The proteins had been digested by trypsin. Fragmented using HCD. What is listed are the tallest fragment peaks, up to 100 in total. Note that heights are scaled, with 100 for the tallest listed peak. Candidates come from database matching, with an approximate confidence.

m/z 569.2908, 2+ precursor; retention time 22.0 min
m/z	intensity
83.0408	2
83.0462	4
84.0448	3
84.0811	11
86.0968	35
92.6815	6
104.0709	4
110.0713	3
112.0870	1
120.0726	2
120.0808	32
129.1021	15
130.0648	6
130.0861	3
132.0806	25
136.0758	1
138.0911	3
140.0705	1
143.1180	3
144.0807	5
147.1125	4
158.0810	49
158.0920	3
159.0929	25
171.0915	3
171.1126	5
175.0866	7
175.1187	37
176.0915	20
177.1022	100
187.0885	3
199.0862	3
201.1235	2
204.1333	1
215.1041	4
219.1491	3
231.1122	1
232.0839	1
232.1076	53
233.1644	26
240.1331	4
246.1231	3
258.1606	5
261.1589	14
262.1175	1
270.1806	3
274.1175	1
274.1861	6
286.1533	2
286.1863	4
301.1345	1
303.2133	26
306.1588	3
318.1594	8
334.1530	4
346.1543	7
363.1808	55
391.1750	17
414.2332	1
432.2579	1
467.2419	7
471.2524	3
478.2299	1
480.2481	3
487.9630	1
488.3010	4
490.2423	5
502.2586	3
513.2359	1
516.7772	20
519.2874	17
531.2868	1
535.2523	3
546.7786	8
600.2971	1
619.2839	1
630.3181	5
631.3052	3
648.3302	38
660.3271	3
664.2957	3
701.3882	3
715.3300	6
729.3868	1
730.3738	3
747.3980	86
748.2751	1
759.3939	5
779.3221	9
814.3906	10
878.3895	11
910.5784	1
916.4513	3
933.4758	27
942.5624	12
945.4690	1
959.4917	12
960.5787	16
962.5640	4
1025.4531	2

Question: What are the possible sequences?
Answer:
#1 (+57.02)-FWVESEKR, probability 0.85
#2 none of these, probability 0.15

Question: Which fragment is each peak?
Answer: 175.1187 -> y1, 303.2133 -> y2, 432.2579 -> y3, 519.2874 -> y4, 648.3302 -> y5, 747.3980 -> y6, 933.4758 -> y7, 467.2419 -> y7^2+, 391.1750 -> b2, 490.2423 -> b3, 619.2839 -> b4, 158.0920 -> y1-NH3, 286.1863 -> y2-NH3, 502.2586 -> y4-NH3, 630.3181 -> y5-H2O, 631.3052 -> y5-NH3, 729.3868 -> y6-H2O, 730.3738 -> y6-NH3, 916.4513 -> y7-NH3, 177.1022 -> a1, 363.1808 -> a2, 258.1606 -> internal WV-CO, 286.1533 -> internal WV, 84.0448 -> immonium E-H2O, 84.0811 -> immonium K-NH3, 112.0870 -> immonium R-NH3, 120.0808 -> immonium F, 159.0929 -> immonium W

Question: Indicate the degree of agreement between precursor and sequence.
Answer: Since the calculated m/z is 569.2880, the error works out to +4.9 ppm.

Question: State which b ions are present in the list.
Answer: b2, b3 and b4.

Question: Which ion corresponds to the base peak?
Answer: The peak at m/z 177.1022 comes from a1, that is, the first residue (F), charge 1+, minus CO.

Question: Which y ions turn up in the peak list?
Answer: y1, y2, y3, y4, y5, y6 and y7.